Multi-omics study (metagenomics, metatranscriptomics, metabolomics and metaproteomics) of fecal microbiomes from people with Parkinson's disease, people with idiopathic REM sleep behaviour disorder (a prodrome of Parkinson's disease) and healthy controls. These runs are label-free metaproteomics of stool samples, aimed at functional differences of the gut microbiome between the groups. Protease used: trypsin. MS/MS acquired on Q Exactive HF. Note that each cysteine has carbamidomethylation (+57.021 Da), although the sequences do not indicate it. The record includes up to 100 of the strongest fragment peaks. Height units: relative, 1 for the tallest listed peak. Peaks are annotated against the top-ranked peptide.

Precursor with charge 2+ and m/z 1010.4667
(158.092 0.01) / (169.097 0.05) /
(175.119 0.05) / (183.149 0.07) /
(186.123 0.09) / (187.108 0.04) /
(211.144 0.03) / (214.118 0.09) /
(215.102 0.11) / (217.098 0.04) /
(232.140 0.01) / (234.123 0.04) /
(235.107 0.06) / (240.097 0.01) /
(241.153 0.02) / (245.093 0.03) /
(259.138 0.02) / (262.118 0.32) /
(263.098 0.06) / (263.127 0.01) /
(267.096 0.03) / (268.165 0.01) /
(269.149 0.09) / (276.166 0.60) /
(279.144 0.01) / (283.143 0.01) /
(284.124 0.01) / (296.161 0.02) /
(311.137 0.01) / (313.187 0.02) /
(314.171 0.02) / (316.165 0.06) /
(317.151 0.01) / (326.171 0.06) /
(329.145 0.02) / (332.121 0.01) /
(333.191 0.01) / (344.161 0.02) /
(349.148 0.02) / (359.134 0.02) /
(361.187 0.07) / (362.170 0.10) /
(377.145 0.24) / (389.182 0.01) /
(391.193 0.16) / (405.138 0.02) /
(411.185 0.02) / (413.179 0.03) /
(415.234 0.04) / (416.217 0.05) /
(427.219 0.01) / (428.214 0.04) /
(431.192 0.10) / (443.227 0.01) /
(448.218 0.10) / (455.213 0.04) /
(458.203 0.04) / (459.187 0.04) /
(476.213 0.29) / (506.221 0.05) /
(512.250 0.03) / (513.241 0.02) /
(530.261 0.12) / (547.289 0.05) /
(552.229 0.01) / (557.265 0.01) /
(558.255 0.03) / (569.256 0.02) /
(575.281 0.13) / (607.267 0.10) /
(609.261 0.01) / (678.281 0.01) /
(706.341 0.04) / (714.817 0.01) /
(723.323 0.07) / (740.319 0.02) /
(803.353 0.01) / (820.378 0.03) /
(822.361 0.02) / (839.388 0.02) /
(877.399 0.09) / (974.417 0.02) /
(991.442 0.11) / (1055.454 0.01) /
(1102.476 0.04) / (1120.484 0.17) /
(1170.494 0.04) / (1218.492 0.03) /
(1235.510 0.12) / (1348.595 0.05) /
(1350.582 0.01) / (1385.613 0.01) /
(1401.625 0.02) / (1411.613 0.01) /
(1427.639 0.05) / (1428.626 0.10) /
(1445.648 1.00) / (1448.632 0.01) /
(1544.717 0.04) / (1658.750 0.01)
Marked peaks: 175.119 [y1]; 276.166 [y2]; 391.193 [y3]; 506.221 [y4]; 607.267 [y5]; 706.341 [y6]; 820.378 [y7]; 877.399 [y8]; 991.442 [y9]; 1120.484 [y10]; 1235.510 [y11]; 1348.595 [y12]; 1445.648 [y13]; 723.323 [y13(2+)]; 1544.717 [y14]; 1658.750 [y15]; 215.102 [b2]; 362.170 [b3]; 476.213 [b4]; 575.281 [b5]; 158.092 [y1-17]; 259.138 [y2-17]; 803.353 [y7-17]; 974.417 [y9-17]; 1102.476 [y10-18]; 552.229 [y10-17(2+)]; 1218.492 [y11-17]; 1427.639 [y13-18]; 1428.626 [y13-17]; 714.817 [y13-17(2+)]; 344.161 [b3-18]; 458.203 [b4-18]; 459.187 [b4-17]; 557.265 [b5-18]; 558.255 [b5-17]; 187.108 [a2]; 448.218 [a4]; 547.289 [a5]; 183.149 [int. PL-28]; 186.123 [int. NV-28]; 211.144 [int. PL]; 214.118 [int. NV]; 234.123 [int. FN-28]; 262.118 [int. FN]; 326.171 [int. PLD]; 361.187 [int. FNV]; 377.145 [int. DFN]; 455.213 [int. PLDE]; 569.256 [int. PLDEN]
Top hit: VDFNVPLDENGNVTDDTR - very strong
Mods: none
Precursor error: +0.4 ppm
Intensity explained: 78%
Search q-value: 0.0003
Observed mass: 2018.919 Da
Residues whose order the peaks leave open: V1-D2